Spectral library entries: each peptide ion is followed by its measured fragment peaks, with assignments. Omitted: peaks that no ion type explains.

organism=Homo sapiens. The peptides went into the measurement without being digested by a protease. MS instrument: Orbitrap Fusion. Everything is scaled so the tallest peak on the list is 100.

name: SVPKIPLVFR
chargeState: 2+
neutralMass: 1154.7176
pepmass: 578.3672
mass_to_charge: [120.081, 159.113, 175.119, 187.108, 211.144, 226.155, 339.240, 485.316, 614.369, 631.393, 744.477, 872.569, 969.625]
RelativeIntensity: [8, 14, 2, 2, 2, 23, 19, 7, 3, 100, 45, 9, 55]
ion: ["imm(F)", "a2", "y1", "b2", "internal IP", "internal PK", "internal PKI", "y8²⁺", "y5-NH3", "y5", "y6", "y7", "y8"]
Assignment confidence: high

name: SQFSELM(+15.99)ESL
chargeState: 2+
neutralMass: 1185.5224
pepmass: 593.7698
mass_to_charge: [102.055, 120.081, 132.102, 199.072, 201.124, 216.098, 219.134, 330.166, 346.107, 346.141, 363.166, 364.117, 364.151, 372.159, 390.170, 477.202, 477.236, 561.231, 579.243, 674.315, 692.326, 839.364]
RelativeIntensity: [14, 55, 49, 26, 9, 100, 46, 23, 8, 24, 10, 7, 7, 12, 16, 29, 11, 21, 13, 21, 20, 7]
ion: ["imm(E)", "imm(F)", "y1", "b2-NH3", "y2-H2O", "b2", "y2", "y3-H2O", "internal M(+15.99)ES-H2O", "b3-NH3", "b3", "internal M(+15.99)ES", "internal FSE", "internal ELM(+15.99)-H2O", "internal ELM(+15.99)", "y4-H2O", "internal FSEL", "b5-H2O", "b5", "b6-H2O", "b6", "b7"]
Assignment confidence: high